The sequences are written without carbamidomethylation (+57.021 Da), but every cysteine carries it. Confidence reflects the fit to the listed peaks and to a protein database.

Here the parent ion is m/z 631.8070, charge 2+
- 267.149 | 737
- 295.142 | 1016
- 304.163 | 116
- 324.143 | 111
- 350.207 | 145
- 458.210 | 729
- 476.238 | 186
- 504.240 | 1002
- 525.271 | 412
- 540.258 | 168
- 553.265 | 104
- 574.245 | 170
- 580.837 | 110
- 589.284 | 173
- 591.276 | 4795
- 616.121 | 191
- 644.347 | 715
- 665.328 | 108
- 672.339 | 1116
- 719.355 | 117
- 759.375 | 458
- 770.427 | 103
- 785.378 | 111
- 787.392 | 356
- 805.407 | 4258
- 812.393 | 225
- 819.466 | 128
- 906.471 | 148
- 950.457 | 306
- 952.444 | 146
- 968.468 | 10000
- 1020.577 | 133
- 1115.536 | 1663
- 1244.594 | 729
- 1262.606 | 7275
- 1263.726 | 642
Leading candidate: FFYK[+86.0368]SAEER, 90%
Modified residues: hydroxyisobutyrylation on K4
Elemental formula: C59H83N13O18
Calculated monoisotopic mass: 1261.5979 Da
Error: +1.2 ppm
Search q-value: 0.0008
Protein match: T-complex protein 1 subunit zeta (Cct6a, P80317)
Position in protein: 248-256
Protein's organism: Mus musculus
Neutral mass: 1261.599 Da
Fragment assignments:
968.468 y7
1262.606 parent
591.276 y5
805.407 y6
1115.536 y8
672.339 b4
295.142 b2
504.240 y4
267.149 a2
458.210 b3
644.347 a4
759.375 b5
525.271 int FYK[+86.0368]
787.392 y6-18
950.457 y7-18
812.393 b6-18
574.245 y5-17
304.163 y2

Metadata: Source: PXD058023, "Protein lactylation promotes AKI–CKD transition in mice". Sample source (organism): Mus musculus. Sample conditions: material: kidney. The sample was digested using trypsin. The instrument used was timsTOF Pro. Multiply charged fragments may be listed at their singly charged m/z, since the data were charge-deconvoluted.